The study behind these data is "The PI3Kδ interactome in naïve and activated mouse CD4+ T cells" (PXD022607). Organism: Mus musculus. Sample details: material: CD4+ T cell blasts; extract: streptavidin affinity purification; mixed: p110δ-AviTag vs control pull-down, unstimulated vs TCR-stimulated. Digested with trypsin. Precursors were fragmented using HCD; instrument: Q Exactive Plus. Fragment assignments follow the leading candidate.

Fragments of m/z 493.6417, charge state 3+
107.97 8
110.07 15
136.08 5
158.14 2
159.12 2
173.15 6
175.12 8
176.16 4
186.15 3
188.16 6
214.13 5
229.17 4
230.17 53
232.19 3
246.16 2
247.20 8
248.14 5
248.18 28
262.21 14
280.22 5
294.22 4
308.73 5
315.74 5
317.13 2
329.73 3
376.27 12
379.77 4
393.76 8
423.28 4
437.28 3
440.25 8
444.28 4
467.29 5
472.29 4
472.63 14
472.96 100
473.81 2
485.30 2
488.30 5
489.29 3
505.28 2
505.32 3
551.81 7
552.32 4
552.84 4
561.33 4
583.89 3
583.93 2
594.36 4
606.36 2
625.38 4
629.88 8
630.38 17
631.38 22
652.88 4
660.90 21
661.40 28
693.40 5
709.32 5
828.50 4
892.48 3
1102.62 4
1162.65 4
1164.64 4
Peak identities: y1+ +K[+229.1629] (376.27), y2+ +E (505.32), y3+ +T (606.36), y4+ +S (693.40), y6+ +AQ (892.48), b1++ +[+229.1629]-K[+229.1629] (294.22), b2++ +A (329.73), b3++ +Q (393.76), b4++ +S (437.28), b6++ +TE (552.32), tag ion (230.17)
Rank 1: [+229.1629]-K[+229.1629]AQSTEK[+229.1629]
ID confidence: 90%
Modifications: a TMT 6/10/11-plex tag on the N-terminus, a TMT 6/10/11-plex tag on K1 and a TMT 6/10/11-plex tag on K7
Precursor mass error: -2.7 ppm
Intensity explained: 19%
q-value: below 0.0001